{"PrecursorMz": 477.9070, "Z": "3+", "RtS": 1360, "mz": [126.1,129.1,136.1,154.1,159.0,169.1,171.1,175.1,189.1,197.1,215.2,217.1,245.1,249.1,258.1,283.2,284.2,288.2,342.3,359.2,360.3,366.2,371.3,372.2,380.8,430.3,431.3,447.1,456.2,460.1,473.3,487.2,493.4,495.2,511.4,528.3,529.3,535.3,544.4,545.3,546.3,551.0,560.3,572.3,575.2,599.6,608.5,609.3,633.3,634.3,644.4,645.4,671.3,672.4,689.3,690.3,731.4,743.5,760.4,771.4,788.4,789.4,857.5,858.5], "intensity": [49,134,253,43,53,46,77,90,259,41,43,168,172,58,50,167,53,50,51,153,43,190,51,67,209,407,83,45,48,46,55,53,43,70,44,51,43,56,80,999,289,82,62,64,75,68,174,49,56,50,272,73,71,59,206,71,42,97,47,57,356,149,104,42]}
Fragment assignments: 175.1 is y1 +R | 288.2 is y2 +L | 359.2 is y3 +A | 430.3 is y4 +A | 545.3 is y5 +D | 644.4 is y6 +V | 743.5 is y7 +V | 857.5 is y8 +N | 551.0 is y10++ +DK | 608.5 is y11++ +D | 217.1 is b2 +SE | 447.1 is b4 +DD | 575.2 is b5 +K | 689.3 is b6 +N | 788.4 is b7 +V | 342.3 is y3-NH3 | 671.3 is b6-H2O | 771.4 is b7-NH3 | 189.1 is a2 | 360.3 is y3 M+1 | 431.3 is y4 M+1 | 546.3 is y5 M+1 | 645.4 is y6 M+1 | 690.3 is b6 M+1 | 789.4 is b7 M+1 | 858.5 is y8 M+1
Putative peptide: SEDDKNVVDAALR - very strong
PTMs: none | Elemental formula: C58H98N18O24 | Theoretical neutral mass: 1430.7001 Da | Precursor error: -0.7 ppm | Matched intensity: 61% | Bonds covered: 11 of 12 | Protein: Aldo/keto reductase (Ccel_2306, B8I4Y9) | Position in protein: 217-229 | Protein's organism: Ruminiclostridium cellulolyticum | Neutral mass: 1430.699 Da | Order not fixed by the main ion series: S1-E2

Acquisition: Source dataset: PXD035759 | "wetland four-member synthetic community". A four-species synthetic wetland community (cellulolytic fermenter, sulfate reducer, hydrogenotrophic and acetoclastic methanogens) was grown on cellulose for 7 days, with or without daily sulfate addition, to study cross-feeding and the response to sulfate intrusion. Recorded for this sample: organism: Ruminiclostridium cellulolyticum + Desulfovibrio vulgaris + Methanospirillum hungatei + Methanosaeta concilii; strain: H10 + Hildenborough + JF-1 + GP6; material: cells (quad-culture cell pellet); medium: modified VM medium with 10 g/L cellulose. The proteins underwent trypsin digestion. Instrument: LTQ Orbitrap Elite, HCD. Low-resolution MS/MS; allow 0.5 m/z on fragment masses.